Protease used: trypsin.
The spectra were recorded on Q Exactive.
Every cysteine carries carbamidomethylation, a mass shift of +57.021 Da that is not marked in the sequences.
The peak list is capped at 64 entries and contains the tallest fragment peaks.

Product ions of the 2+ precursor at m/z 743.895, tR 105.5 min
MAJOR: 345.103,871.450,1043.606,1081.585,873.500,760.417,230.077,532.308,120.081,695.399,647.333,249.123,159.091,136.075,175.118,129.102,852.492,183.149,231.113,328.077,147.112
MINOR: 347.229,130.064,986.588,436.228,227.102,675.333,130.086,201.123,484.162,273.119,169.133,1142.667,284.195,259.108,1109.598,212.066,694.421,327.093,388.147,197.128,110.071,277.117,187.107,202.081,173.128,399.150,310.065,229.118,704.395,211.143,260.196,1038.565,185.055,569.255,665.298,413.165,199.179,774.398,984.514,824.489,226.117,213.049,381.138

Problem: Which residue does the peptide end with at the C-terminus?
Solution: Lysine, symbol K.

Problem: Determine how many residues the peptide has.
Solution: Length: 14 residues.

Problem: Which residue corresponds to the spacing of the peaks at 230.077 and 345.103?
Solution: Peak-to-peak difference 115.026; matches aspartate (D), residue mass 115.027.

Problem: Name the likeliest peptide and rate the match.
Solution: DNDVGLIIDGQSLK (90%)

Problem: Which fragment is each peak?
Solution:
345.103  b3
1043.606  y10
873.500  y8
760.417  y7
230.077  b2
532.308  y5
647.333  y6
129.102  y1-H2O
328.077  b3-NH3
147.112  y1
347.229  y3
986.588  y9
130.086  y1-NH3
201.123  SL internal
484.162  b5-NH3
273.119  GQS internal
1142.667  y11
284.195  GLI internal
212.066  b2-H2O
327.093  b3-H2O
388.147  DGQS internal
202.081  a2
173.128  SL-CO internal
229.118  ID internal
260.196  y2
213.049  b2-NH3

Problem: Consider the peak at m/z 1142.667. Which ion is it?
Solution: The m/z 1142.667 peak is y11, meaning the last 11 residues (VGLIIDGQSLK), charge 1+.

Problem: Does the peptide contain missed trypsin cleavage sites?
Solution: No site was missed.